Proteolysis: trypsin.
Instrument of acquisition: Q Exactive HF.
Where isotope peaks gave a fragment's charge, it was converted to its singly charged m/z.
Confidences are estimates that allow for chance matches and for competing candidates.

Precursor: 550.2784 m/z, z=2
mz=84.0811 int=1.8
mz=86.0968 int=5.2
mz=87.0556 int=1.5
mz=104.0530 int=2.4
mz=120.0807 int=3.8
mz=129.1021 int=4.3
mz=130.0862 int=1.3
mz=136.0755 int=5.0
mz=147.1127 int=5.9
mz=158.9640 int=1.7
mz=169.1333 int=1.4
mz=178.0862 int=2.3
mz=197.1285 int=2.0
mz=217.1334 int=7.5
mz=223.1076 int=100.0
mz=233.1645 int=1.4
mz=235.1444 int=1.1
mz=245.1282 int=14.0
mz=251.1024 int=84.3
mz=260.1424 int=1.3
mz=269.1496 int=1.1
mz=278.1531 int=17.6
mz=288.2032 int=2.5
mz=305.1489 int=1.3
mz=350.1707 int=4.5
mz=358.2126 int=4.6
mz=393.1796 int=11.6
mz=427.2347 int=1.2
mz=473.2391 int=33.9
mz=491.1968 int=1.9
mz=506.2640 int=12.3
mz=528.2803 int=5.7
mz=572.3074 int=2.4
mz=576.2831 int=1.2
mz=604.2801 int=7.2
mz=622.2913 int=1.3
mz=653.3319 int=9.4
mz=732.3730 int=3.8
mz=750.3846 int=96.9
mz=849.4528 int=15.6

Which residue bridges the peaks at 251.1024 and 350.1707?
The spacing comes out at 99.0683. That corresponds to valine (V), residue mass 99.0684.

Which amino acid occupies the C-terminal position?
K = lysine.

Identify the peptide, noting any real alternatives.
SYVPFLDMK
Confidence: confident
Alternative assignments: none found

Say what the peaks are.
a2 = 223.1076 | y6 = 750.3846 | b2 = 251.1024 | int. PFLD = 473.2391 | y2 = 278.1531 | y7 = 849.4528 | int. PF = 245.1282 | y4 = 506.2640 | y3 = 393.1796 | y5 = 653.3319 | int. PF-CO = 217.1334 | int. PFLDM = 604.2801 | y1 = 147.1127 | L/I immonium = 86.0968 | Y immonium = 136.0755 | int. PFL = 358.2126 | b3 = 350.1707 | y1-H2O = 129.1021 | y6-H2O = 732.3730 | F immonium = 120.0807 | M immonium = 104.0530 | int. VP = 197.1285 | K-NH3 immonium = 84.0811 | int. VP-CO = 169.1333 | y1-NH3 = 130.0862 | y2-H2O = 260.1424 | b5-H2O = 576.2831

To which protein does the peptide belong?
NADH-quinone oxidoreductase subunit D (nuoD, A0A060HPD0), residues 277 to 285.

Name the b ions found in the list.
b2 and b3.

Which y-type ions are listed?
y1, y2, y3, y4, y5, y6 and y7.